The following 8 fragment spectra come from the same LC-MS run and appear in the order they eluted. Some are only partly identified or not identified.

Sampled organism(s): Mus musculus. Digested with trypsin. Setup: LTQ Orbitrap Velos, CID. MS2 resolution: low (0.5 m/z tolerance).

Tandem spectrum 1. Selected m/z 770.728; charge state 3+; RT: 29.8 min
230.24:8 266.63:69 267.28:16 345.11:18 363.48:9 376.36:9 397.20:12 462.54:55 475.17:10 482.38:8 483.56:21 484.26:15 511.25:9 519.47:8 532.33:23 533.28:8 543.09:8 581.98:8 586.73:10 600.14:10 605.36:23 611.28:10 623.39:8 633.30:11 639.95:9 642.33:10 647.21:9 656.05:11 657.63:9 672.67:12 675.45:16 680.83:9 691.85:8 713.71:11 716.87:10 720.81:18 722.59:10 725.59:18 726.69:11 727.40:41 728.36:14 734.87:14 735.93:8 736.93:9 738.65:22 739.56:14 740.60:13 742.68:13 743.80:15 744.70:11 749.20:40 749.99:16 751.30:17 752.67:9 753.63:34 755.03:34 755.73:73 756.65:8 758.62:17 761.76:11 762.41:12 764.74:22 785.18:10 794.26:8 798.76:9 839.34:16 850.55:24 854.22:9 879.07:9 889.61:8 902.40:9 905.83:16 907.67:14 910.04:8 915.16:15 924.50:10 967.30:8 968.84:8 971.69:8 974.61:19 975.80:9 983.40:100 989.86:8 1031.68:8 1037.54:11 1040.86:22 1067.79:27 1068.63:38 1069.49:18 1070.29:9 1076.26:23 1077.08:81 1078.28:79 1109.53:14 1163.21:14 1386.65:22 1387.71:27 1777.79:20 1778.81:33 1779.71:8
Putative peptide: (tmt)-DHENIQAFSDEFDK(tmt)R picked at isotope +1, 0.55 / (tmt)-DHEN(deam)IQAFSDEFDK(tmt)R, 0.35 / (tmt)-DHENIQ(deam)AFSDEFDK(tmt)R, 0.10
The 1 Da shift has two readings: isotope or deamidation.
Source protein: Protein mono-ADP-ribosyltransferase PARP14 (Parp14, Q2EMV9); Protein positions: 1187-1201; Species: Mus musculus; Precursor neutral mass: 2309.162 Da (M+1 peak)
What each peak is, assuming the first:
ion	m/z
y2++	266.63
b1	345.11
b4++	363.48
y5++	462.54
b2	482.38
b7++	519.47
y2	532.33
y2 isotope	533.28
b3	611.28
y3	647.21
y9++	672.67
y10-H2O++	727.40
b11-H2O++	749.20
b11++	758.62
precursor-H2O+++	764.74
b13++	889.61
y14++	983.40
b7	1037.54
b10	1386.65
b13	1777.79

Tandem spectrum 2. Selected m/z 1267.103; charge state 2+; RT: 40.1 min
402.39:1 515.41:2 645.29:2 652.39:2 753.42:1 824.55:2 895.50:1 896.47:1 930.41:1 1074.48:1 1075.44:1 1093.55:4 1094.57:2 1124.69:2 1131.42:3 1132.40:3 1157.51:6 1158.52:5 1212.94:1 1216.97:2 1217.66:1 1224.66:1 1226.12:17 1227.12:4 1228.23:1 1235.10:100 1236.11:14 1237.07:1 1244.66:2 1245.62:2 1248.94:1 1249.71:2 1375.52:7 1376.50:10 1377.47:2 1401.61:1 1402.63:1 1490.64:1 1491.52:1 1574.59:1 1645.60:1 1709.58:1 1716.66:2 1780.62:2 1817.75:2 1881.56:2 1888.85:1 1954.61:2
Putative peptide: (tmt)-TAIHTAAM(ox)DMLGGSGVENQC(nem)R picked at isotope +1, 0.98
PTMs: a TMT 6/10/11-plex tag on the N-terminus, oxidation on M8 and N-ethylmaleimide on C20; Calculated monoisotopic mass: 2531.1770 Da; Share of listed intensity explained: 13%; Precursor neutral mass: 2532.191 Da (M+1 peak); Stretches of unproven order: T1-I3, H4-D9, G13-S14, G15-R21
What each peak is:
ion	m/z
b3	515.41
y7	930.41
y9	1074.48
y10	1131.42
b9	1157.51
b9 isotope	1158.52
y11	1244.66
y11 isotope	1245.62
y12	1375.52

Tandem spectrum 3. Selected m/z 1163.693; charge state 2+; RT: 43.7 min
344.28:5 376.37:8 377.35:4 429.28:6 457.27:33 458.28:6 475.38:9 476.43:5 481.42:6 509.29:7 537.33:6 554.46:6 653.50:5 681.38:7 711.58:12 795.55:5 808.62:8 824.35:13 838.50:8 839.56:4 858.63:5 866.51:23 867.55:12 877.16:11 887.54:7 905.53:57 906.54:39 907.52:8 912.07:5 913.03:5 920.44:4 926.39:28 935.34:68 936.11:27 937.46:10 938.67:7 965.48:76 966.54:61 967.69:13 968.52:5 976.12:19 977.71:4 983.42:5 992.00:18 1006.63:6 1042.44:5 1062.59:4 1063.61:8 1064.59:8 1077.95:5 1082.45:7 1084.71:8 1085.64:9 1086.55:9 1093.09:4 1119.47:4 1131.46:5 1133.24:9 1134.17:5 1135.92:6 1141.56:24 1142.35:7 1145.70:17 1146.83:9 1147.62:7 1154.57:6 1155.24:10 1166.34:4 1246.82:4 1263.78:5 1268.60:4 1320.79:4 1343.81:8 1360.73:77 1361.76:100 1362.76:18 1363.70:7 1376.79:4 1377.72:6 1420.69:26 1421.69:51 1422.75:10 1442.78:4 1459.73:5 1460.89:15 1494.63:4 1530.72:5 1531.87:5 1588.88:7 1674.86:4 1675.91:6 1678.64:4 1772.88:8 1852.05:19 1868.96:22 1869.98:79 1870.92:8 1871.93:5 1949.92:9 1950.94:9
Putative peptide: (tmt)-NLPPSGAVPVTGTPPHVVK(tmt) picked at isotope +1, 0.99
PTMs: a TMT 6/10/11-plex tag on the N-terminus and a TMT 6/10/11-plex tag on K19; Calculated monoisotopic mass: 2324.3622 Da; Share of listed intensity explained: 43%; Source protein: Ras GTPase-activating protein-binding protein 1 (G3bp1, P97855); Protein positions: 256-274; Species: Mus musculus; Precursor neutral mass: 2325.371 Da (M+1 peak); Stretches of unproven order: S5-A7, V10-T11, H16-V17
What each peak is:
ion	m/z
b1	344.28
y1	376.37
a2	429.28
b2	457.27
y2	475.38
b3-NH3	537.33
y4	711.58
a7	838.50
b7	866.51
b7 isotope	867.55
y6-H2O	887.54
y6	905.53
y6 isotope	906.54
y17++	935.34
a8	937.46
b8	965.48
y18++	992.00
y7	1006.63
b9	1062.59
y8	1063.61
y10	1263.78
y11-NH3	1343.81
y11	1360.73
b13	1420.69
y12-NH3	1442.78
y12	1459.73
y15	1674.86
y17-NH3	1852.05
y17	1868.96
b18	1949.92
b18 isotope	1950.94

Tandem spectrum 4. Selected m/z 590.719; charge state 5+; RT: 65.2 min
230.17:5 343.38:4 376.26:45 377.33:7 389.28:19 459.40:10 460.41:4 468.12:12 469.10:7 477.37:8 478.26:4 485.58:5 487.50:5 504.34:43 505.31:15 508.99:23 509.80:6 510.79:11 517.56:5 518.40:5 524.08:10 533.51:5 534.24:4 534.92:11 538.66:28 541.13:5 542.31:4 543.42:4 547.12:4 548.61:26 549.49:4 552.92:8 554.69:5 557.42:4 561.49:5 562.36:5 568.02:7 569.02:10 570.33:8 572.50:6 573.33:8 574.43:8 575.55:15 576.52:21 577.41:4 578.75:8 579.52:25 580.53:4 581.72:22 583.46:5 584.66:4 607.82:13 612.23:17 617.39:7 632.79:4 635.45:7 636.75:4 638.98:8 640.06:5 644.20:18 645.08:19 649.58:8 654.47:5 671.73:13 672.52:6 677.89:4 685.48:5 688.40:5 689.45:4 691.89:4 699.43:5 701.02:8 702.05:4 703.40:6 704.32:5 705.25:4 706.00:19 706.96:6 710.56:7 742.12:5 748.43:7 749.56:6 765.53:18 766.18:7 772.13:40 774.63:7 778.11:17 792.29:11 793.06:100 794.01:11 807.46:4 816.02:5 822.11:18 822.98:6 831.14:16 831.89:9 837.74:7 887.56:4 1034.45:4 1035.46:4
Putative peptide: (tmt)-SEEMQTVQQEQILQETQALQK(tmt) picked at isotope +2, 0.98
PTMs: a TMT 6/10/11-plex tag on the N-terminus and a TMT 6/10/11-plex tag on K21; Calculated monoisotopic mass: 2946.5374 Da; Share of listed intensity explained: 16%; Source protein: Plectin (Plec, Q9QXS1); Protein positions: 2618-2638; Species: Mus musculus; Precursor neutral mass: 2948.559 Da (M+2 peak); Stretches of unproven order: S1-V7, Q8-Q11, L13-Q14, E15-A18
What each peak is:
ion	m/z
y1	376.26
y1 isotope	377.33
y2	504.34
y2 isotope	505.31
y7++	524.08
y3	617.39
y10++	701.02
b12-H2O++	822.11
b12++	831.14
b7	1034.45

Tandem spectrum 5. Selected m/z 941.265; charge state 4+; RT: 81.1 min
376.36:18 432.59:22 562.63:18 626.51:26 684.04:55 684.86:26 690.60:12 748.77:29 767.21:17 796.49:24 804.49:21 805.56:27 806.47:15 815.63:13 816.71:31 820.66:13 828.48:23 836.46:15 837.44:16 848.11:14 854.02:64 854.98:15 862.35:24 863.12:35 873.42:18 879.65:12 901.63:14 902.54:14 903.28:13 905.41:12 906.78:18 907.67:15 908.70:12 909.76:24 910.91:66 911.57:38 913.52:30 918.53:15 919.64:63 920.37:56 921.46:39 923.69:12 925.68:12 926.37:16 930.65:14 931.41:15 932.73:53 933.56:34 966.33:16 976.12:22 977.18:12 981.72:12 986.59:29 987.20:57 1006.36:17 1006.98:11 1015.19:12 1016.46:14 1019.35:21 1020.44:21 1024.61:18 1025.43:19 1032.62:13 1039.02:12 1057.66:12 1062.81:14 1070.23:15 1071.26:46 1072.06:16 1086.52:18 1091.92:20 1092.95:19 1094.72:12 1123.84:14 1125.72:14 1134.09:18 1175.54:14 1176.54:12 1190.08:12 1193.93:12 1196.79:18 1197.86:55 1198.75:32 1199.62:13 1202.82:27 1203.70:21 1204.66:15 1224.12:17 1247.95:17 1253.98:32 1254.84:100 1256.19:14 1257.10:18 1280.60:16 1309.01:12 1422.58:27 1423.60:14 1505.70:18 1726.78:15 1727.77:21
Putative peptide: (tmt)-K(tmt)FEFIQDESGGDK(tmt)EFLGNLDNNSLK(tmt) picked at isotope +1, 0.65 / (tmt)-K(tmt)FEFIQDESGGDK(tmt)EFLGN(deam)LDNNSLK(tmt), 0.20
Precursor neutral mass: 3761.031 Da (M+1 peak)
What each peak is, assuming the first:
ion	m/z
y1	376.36
b5++	562.63
b6++	626.51
b7++	684.04
y4	690.60
y5	804.49
b10++	820.66
b12++	906.78
b18+++	910.91
y6	919.64
y7	1032.62
b5	1123.84
y17++	1134.09
y18++	1197.86

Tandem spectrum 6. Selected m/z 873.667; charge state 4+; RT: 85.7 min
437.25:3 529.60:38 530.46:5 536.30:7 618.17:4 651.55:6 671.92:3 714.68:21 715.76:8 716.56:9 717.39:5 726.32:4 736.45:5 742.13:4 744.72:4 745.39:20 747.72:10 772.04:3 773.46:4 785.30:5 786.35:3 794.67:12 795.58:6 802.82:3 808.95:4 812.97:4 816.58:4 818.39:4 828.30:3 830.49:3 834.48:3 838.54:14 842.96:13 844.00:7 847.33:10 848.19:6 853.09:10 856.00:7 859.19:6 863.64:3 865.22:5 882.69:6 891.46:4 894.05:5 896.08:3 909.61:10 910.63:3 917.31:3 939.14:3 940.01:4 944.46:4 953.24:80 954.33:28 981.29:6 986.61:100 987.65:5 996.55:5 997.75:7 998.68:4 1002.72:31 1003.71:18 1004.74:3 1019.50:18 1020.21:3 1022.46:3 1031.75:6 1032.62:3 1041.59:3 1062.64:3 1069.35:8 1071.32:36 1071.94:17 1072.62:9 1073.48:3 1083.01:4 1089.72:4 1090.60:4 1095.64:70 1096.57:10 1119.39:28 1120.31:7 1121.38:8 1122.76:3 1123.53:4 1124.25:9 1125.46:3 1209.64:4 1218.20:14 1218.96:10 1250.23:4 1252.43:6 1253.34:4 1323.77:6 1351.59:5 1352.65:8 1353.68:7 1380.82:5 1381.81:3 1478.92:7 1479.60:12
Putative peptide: HAC(nem)VPVDFEEVHVSSNADEEDIRNAIMAIR, 0.99
PTMs: N-ethylmaleimide on C3; Calculated monoisotopic mass: 3490.6246 Da; Share of listed intensity explained: 43%; Source protein: Isocitrate dehydrogenase [NAD] subunit gamma 1, mitochondrial (Idh3g, P70404); Protein positions: 79-108; Species: Mus musculus; Precursor neutral mass: 3490.639 Da; Stretches of unproven order: H1-C3, P5-V6, F8-E9, S15-D21, I22-R23, N24-R30
What each peak is:
ion	m/z
b3	437.25
y9++	529.60
b4	536.30
y19+++	714.68
y20+++	747.72
b13++	794.67
b7	847.33
b7 isotope	848.19
y16++	909.61
y17++	953.24
y26+++	986.61
y18++	1002.72
y27+++	1019.50
y19++	1071.32
b9	1123.53
b21++	1218.20
b10	1252.43
b10 isotope	1253.34
b11	1351.59
b23++	1352.65
y24++	1380.82

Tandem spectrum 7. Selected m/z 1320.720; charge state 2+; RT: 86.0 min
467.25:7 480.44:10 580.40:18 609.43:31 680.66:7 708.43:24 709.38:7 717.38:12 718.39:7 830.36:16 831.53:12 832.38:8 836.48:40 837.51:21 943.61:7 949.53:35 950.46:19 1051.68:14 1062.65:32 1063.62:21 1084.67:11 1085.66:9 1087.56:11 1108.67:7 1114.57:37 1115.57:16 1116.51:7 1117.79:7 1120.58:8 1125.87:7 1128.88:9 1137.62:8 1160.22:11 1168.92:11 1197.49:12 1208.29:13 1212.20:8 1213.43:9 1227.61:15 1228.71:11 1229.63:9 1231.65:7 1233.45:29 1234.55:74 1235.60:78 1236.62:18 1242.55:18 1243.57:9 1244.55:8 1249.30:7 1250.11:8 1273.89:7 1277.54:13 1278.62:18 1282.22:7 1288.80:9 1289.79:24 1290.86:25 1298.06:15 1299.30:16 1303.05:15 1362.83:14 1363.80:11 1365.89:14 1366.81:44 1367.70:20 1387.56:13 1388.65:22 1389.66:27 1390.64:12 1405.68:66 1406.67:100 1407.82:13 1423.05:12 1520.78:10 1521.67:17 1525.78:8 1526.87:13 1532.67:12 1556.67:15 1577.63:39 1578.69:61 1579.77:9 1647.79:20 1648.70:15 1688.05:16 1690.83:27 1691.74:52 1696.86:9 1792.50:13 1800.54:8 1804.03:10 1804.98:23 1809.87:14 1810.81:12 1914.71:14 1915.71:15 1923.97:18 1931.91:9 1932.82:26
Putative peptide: (tmt)-HIEVQILGDQYGNILHLYER picked at isotope +1, 0.90
PTMs: a TMT 6/10/11-plex tag on the N-terminus; Calculated monoisotopic mass: 2638.4070 Da; Share of listed intensity explained: 38%; Precursor neutral mass: 2639.425 Da (M+1 peak); Stretches of unproven order: H1-I2, G12-N13, Y18-R20
What each peak is:
ion	m/z
y3	467.25
b2	480.44
y4	580.40
b3	609.43
b4	708.43
b4 isotope	709.38
y5	717.38
y5 isotope	718.39
y6	830.36
b5	836.48
b5 isotope	837.51
y7	943.61
b6	949.53
b6 isotope	950.46
b7	1062.65
b7 isotope	1063.62
y9	1114.57
y9 isotope	1115.57
b9	1234.55
y10	1277.54
b10	1362.83
b10 isotope	1363.80
y11-NH3	1388.65
y11	1405.68
y12	1520.78
b11	1525.78
y13	1577.63
y14	1690.83
b13	1696.86
y15	1804.03
b14	1809.87
b14 isotope	1810.81
y16	1931.91

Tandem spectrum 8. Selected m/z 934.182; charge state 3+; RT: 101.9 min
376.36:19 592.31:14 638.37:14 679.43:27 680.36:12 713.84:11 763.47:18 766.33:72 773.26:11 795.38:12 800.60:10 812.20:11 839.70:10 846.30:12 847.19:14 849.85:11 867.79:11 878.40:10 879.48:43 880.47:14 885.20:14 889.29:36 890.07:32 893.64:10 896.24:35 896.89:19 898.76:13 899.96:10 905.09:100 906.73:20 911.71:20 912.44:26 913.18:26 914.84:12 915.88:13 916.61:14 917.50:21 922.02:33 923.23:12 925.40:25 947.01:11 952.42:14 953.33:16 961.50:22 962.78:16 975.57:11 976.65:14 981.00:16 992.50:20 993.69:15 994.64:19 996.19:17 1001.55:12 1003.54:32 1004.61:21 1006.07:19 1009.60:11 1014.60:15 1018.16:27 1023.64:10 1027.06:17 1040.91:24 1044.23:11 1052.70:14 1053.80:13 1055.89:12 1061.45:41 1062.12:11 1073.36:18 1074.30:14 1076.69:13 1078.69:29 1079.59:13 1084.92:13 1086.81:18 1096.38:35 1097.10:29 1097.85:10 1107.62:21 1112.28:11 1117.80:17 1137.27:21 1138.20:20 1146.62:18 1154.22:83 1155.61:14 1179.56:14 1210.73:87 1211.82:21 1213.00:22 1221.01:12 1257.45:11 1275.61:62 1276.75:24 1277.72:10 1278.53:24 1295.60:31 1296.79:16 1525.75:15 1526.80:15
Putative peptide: (tmt)-PLGILDADLDSSVPADIISSTDK(tmt), 0.99
PTMs: a TMT 6/10/11-plex tag on the N-terminus and a TMT 6/10/11-plex tag on K23; Calculated monoisotopic mass: 2799.5159 Da; Share of listed intensity explained: 36%; Source protein: 2-oxoglutarate dehydrogenase complex component E1 (Ogdh, Q60597); Protein positions: 149-171; Species: Mus musculus; Precursor neutral mass: 2799.524 Da; Cleavage: one end was not made by the enzyme; Stretches of unproven order: P1-D8, L9-S12
What each peak is:
ion	m/z
y1	376.36
y3	592.31
y4	679.43
y4 isotope	680.36
b12++	713.84
b13++	763.47
y5	766.33
b14++	812.20
y6	879.48
y6 isotope	880.47
y15++	889.29
b16-H2O++	896.24
b16++	905.09
b17++	961.50
y7	992.50
y7 isotope	993.69
b18++	1018.16
b19++	1061.45
y19++ or b20-H2O++	1096.38
y8	1107.62
b21++	1155.61
b22++	1213.00
y10	1275.61
y10 isotope	1276.75
b13	1525.75
b13 isotope	1526.80